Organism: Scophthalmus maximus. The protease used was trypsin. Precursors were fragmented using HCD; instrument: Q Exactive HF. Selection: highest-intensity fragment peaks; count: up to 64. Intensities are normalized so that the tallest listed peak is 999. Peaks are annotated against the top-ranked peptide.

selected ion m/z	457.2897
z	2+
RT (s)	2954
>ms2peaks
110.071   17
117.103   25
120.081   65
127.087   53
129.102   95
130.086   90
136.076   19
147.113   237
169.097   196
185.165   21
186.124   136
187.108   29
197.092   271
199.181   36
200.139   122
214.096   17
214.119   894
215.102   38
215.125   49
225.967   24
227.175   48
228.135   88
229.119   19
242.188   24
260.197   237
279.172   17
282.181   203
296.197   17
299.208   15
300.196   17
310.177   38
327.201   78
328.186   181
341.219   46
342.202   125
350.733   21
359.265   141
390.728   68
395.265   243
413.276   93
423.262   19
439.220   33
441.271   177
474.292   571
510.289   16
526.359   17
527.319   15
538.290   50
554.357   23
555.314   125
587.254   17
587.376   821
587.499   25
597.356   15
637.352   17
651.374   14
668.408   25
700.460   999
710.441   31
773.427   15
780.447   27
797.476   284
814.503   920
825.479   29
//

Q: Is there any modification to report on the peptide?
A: None.

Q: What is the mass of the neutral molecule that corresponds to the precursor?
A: 912.565 Da, calculated as (m/z − 1.00728) × 2.

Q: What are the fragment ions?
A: 147.113 y1, 260.197 y2, 359.265 y3, 474.292 y4, 587.376 y5, 700.460 y6, 350.733 y6 2+, 814.503 y7, 214.119 b2, 327.201 b3, 555.314 b5, 129.102 y1-H2O, 130.086 y1-NH3, 242.188 y2-H2O, 797.476 y7-NH3, 197.092 b2-NH3, 310.177 b3-NH3, 423.262 b4-NH3, 538.290 b5-NH3, 637.352 b6-NH3, 186.124 a2, 299.208 a3, 527.319 a5, 187.108 internal DV-CO, 199.181 internal II-CO, 200.139 internal NI-CO, 215.102 internal DV, 227.175 internal II, 228.135 internal NI, 229.119 internal ID, 328.186 internal IDV, 341.219 internal NII, 342.202 internal IID, 441.271 internal IIDV

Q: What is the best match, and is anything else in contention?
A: VNIIDVIK
Confidence: 99%

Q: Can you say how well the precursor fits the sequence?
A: The m/z calculates to 457.2895, so the error is +0.5 ppm.

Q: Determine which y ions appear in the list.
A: y1, y2, y3, y4, y5, y6 and y7.

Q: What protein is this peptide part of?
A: Peroxiredoxin-like 2A (F2P81_022605, A0A6A4S5B1), residues 466 to 473; number of other genes with the same peptide: 2.

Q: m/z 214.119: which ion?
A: The peak at m/z 214.119 is assigned to b2, which represents the first 2 residues (VN), charge 1+.